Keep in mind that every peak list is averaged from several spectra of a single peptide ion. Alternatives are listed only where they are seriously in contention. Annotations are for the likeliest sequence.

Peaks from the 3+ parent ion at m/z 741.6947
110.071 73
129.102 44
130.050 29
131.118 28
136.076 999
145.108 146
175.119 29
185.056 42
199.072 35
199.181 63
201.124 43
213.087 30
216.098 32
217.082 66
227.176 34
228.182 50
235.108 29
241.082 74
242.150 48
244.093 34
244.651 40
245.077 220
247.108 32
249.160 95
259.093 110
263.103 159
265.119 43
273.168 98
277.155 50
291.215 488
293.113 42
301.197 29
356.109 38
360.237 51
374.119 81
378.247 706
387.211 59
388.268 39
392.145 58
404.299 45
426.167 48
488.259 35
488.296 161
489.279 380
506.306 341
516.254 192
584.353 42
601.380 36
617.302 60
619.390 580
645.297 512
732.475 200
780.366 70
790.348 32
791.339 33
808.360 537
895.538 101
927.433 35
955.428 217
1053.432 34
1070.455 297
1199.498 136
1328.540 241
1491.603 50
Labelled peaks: y1 +K[iTRAQ4plex] 291.22, y2 +S 378.25, y3 +Q 506.31, y4 +I 619.39, y5 +I 732.48, y6 +Y 895.54, b1 +[iTRAQ4plex]-Q 273.17, b2 +N 387.21, b3 +E 516.25, b4 +E 645.30, b5 +Y 808.36, b6 +F 955.43, b7 +D 1070.46, b8 +E 1199.50, b9 +E 1328.54, b10 +Y 1491.60, y2-H2O 360.24, y3-H2O 488.30, y3-NH3 489.28, y3-H2O²⁺ 244.65, y4-H2O 601.38, y4-H2O²⁺ 301.20, b5-H2O 790.35, b5-NH3 791.34, b7-NH3 1053.43, a3 488.26, a4 617.30, a5 780.37, a6 927.43, II-CO internal 199.18, QS internal 216.10, DE-CO internal 217.08, II internal 227.18, FD-CO internal 235.11, EE-H2O internal 241.08, IQ internal 242.15, NE internal 244.09, DE internal 245.08, YI-CO internal 249.16, EE internal 259.09, FD internal 263.10, EY-CO internal 265.12, YI internal 277.16, EY internal 293.11, DEE-H2O internal 356.11, DEE internal 374.12, FDE internal 392.15, YFD internal 426.17, immonium Y 136.08, tag ion 145.11
Assignment: [iTRAQ4plex]-QNEEYFDEEYIIQSK[iTRAQ4plex]
ID confidence: 99%
Monoisotopic mass: 2222.0623 Da | Intensity explained: 94% | Bond coverage: 14 of 14 | Order taken from the database: none

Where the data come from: The sample originates from Plasmodium falciparum. Fragmentation method: HCD.